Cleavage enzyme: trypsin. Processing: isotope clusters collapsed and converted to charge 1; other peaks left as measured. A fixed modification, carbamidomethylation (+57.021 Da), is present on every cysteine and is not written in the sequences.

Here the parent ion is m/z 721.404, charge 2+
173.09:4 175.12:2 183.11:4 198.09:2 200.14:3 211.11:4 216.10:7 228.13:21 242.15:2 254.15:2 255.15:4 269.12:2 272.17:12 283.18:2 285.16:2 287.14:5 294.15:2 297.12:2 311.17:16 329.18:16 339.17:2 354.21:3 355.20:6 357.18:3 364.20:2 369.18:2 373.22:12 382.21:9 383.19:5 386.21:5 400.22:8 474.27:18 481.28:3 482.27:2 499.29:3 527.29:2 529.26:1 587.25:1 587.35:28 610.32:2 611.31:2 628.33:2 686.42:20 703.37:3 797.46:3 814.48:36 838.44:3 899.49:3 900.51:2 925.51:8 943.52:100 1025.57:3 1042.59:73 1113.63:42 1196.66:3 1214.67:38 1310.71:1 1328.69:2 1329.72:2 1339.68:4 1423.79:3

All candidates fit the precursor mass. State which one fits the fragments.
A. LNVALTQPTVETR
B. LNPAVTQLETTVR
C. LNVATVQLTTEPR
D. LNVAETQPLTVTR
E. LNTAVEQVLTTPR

(E)
In terms of matched b and y ions, the counts are 3 for A, 4 for B, 6 for C, 7 for D and 16 for E.

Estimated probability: 0.99
Matched peaks:
y(1): 175.12
y(2): 272.17
y(3): 373.22
y(4): 474.27
y(5): 587.35
y(6): 686.42
y(7): 814.48
y(8): 943.52
y(9): 1042.59
y(10): 1113.63
y(11): 1214.67
b(2): 228.13
b(3): 329.18
b(4): 400.22
b(5): 499.29
b(6): 628.33
y(2)-NH3: 255.15
y(7)-NH3: 797.46
y(8)-H2O: 925.51
y(9)-NH3: 1025.57
y(11)-H2O: 1196.66
y(12)-H2O: 1310.71
b(2)-NH3: 211.11
b(3)-H2O: 311.17
b(4)-H2O: 382.21
b(4)-NH3: 383.19
b(5)-H2O: 481.28
b(5)-NH3: 482.27
b(6)-H2O: 610.32
b(6)-NH3: 611.31
a(2): 200.14
internal-TA: 173.09
internal-NT-H2O: 198.09
internal-NT: 216.10
internal-NTA-H2O: 269.12
internal-NTA: 287.14
internal-VEQ-H2O: 339.17
internal-VEQ: 357.18
internal-NTAV: 386.21